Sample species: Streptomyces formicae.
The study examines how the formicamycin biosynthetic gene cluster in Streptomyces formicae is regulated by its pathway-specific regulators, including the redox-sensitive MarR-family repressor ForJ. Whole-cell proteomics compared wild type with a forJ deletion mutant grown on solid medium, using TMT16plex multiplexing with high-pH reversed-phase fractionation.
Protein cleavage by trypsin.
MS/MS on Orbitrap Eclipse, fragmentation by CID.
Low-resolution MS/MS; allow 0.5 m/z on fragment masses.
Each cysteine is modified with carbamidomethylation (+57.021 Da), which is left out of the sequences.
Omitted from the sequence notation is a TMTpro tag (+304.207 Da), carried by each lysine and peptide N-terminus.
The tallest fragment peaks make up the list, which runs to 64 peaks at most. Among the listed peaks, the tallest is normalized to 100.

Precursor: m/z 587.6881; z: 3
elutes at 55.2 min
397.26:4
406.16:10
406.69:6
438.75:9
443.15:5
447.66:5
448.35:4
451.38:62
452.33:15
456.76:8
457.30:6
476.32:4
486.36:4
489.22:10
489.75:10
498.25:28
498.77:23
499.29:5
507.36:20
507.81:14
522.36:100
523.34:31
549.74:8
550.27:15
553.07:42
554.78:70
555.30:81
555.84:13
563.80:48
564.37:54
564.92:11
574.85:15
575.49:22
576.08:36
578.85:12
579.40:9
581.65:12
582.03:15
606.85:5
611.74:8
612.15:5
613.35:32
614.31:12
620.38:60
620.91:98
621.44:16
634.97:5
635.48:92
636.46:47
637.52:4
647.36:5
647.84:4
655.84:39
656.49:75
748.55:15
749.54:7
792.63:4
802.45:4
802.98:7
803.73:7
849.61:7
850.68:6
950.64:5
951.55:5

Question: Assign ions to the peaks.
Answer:
mz,ion
406.16,b5(2+)
451.38,y1
452.33,y1 isotope
456.76,b6(2+)
476.32,b2
498.25,b7-H2O(2+)
507.36,b7(2+)
522.36,y2
523.34,y2 isotope
563.80,b8(2+)
574.85,y8(2+)
582.03,parent-H2O(3+)
613.35,b3
614.31,b3 isotope
620.38,b9(2+)
635.48,y3
636.46,y3 isotope
655.84,b10(2+)
748.55,y4
749.54,y4 isotope
849.61,y5
950.64,y6

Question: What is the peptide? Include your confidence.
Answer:
1) GNHPTTTILAK - 99%

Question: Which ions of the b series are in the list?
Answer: b2, b3, b5, b6, b7, b8, b9 and b10.

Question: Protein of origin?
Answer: Glucose-6-phosphate isomerase (pgi, A0A291Q622), residues 465 to 475.